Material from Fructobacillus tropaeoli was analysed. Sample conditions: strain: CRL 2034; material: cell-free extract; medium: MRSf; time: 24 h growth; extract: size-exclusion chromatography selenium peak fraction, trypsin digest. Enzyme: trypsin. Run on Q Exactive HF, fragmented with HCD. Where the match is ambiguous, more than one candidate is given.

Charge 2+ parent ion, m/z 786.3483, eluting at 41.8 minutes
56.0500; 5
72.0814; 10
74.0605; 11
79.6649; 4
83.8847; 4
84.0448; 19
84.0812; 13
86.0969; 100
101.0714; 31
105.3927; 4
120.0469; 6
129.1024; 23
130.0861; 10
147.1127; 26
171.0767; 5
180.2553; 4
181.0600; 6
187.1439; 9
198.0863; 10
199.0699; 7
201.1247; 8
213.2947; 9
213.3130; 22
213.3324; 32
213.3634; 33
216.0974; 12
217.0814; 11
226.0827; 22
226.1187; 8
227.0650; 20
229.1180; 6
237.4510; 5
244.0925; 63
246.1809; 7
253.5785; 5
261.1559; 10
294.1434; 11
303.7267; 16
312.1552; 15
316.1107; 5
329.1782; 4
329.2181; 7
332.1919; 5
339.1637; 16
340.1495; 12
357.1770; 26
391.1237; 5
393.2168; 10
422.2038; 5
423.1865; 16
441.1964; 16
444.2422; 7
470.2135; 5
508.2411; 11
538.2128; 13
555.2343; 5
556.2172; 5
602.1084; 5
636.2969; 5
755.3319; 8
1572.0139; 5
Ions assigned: y1 +K = 147.1127 | y2 +V = 246.1809 | y3 +M[+15.9949] = 393.2168 | y4 +D = 508.2411 | y5 +Q = 636.2969 | b2 +QD = 244.0925 | b3 +L = 357.1770 | y1-H2O = 129.1024 | y1-NH3 = 130.0861 | y3-CH4SO = 329.2181 | y4-CH4SO = 444.2422 | b2-H2O = 226.0827 | b2-NH3 = 227.0650 | b3-H2O = 339.1637 | b3-NH3 = 340.1495 | b4-NH3 = 441.1964 | a1 = 101.0714 | a2 = 216.0974 | a3 = 329.1782 | internal TD-H2O = 199.0699 | internal DL-CO = 201.1247 | internal TD = 217.0814 | internal DL = 229.1180 | internal DAE = 316.1107 | imm(V) = 72.0814 | imm(T) = 74.0605 | imm(E-H2O) = 84.0448 | imm(K-NH3) = 84.0812 | imm(L/I) = 86.0969
Candidates:
1. QDLTDAEYQDM[+15.9949]VK (almost certain, 99%)
Modified residues: oxidation on M11; Precursor error: -0.0 ppm; Matched intensity: 63%; Bond coverage: 7 of 12; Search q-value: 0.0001; Protein match: Glucose-6-phosphate 1-dehydrogenase (zwf, A0ABN9YYD4); Organism: Fructobacillus tropaeoli; Measured neutral mass: 1570.682 Da; Order not fixed by the main ion series: Q1-D2, T4-Y8